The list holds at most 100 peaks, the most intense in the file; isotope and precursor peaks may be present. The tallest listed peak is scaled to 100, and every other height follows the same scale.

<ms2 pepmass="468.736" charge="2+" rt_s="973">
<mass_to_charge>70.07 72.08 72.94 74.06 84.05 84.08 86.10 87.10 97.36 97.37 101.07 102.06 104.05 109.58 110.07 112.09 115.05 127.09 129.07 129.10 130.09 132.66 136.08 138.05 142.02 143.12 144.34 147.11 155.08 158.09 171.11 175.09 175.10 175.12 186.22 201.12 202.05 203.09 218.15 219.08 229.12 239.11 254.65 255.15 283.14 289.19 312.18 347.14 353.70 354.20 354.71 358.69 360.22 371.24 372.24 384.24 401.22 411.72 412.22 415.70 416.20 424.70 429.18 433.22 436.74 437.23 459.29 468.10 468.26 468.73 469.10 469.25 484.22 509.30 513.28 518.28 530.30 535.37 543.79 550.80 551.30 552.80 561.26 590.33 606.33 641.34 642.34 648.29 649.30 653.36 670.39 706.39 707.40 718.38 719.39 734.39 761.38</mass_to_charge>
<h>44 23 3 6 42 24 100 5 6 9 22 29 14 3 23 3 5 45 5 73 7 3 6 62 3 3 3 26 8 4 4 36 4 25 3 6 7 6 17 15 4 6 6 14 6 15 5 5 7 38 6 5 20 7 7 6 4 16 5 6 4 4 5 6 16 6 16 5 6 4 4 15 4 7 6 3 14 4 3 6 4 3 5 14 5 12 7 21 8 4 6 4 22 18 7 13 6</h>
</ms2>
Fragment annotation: 129.10 = y1-H2O; 84.05 = imm. Q-NH3; 147.11 = y1; 84.08 = imm. K-NH3; 72.08 = imm. V; 101.07 = imm. Q; 648.29 = b6; 360.22 = y4; 718.38 = y7; 218.15 = y2; 459.29 = y5; 436.74 = prec-CH4SO++; 289.19 = y3; 219.08 = b2; 104.05 = imm. M; 590.33 = y6; 649.30 = b6 M+1; 155.08 = b2-CH4SO; 719.39 = y7 M+1; 130.09 = y1-NH3; 201.12 = y2-NH3; 433.22 = y8++; 283.14 = b3-CH4SO; 437.23 = prec-CH4SO++ M+1; 347.14 = b3; 401.22 = y8-CH4SO++; 424.70 = y8-NH3++
Proposed peptide: AM(ox)QMVAAAK - strong, 95%
Formula: C38H69N11O12S2 | From protein: ATP synthase gamma chain (atpG, A1B8N9) | Protein positions: 23-31 | Species: Paracoccus denitrificans | Observed mass: 935.457 Da
Probable second peptide in the scan: RLNEQLSEQER, 3+, precursor 467.91. Ions: 175.12 = y1; 384.24 = b3; 561.26 = y4; 641.34 = b5; 761.38 = y6

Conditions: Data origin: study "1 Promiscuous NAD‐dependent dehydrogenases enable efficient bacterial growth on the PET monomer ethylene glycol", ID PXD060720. This sample is of Paracoccus denitrificans SD1 origin. Sample conditions: material: cells. Enzyme used for proteolysis: trypsin. Acquisition details: instrument Orbitrap Exploris 480, fragmentation HCD.